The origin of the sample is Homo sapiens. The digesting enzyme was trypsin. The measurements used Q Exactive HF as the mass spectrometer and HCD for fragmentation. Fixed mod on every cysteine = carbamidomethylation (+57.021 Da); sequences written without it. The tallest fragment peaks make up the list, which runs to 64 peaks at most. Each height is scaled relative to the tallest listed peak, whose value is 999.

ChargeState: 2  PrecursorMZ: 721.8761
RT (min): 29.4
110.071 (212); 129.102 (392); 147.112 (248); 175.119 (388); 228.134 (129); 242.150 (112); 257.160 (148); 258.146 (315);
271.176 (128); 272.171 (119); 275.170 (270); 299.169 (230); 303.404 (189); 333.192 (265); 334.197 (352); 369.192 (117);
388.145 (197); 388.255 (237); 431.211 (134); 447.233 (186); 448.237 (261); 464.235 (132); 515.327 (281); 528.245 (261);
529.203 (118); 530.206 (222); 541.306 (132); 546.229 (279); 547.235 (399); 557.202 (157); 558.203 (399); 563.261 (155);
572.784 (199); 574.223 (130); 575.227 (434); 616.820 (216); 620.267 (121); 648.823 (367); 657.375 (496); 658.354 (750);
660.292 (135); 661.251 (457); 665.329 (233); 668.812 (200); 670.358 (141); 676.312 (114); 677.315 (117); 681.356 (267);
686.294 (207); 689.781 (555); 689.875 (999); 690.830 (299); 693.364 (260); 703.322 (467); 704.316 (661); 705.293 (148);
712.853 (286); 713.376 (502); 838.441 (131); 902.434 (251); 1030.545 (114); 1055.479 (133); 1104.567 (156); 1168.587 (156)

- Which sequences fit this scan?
  1. LGGANKEM(ox)THLQK, probability 99%

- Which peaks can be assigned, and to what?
  110.071 = immonium H, 129.102 = y1-H2O, 147.112 = y1, 228.134 = b3, 257.160 = y2-H2O, 258.146 = y2-NH3, 271.176 = a4, 275.170 = y2, 299.169 = b4, 388.255 = y3, 528.245 = b10^2, 541.306 = b6, 572.784 = y9^2, 648.823 = b12^2, 665.329 = y12^2, 670.358 = b7, 689.875 = parent-CH4SO^2, 838.441 = y7-CH4SO, 902.434 = y7, 1030.545 = y8, 1055.479 = b10, 1168.587 = b11

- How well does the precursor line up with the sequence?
  The calculated m/z comes out at 721.8747, for an error of +2.0 ppm.

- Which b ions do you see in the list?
  b3, b4, b6, b7, b10, b11 and b12.

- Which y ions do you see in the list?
  y1, y2, y3, y7, y8, y9 and y12.

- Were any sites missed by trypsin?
  The enzyme failed to cut after K6, giving a count of 1.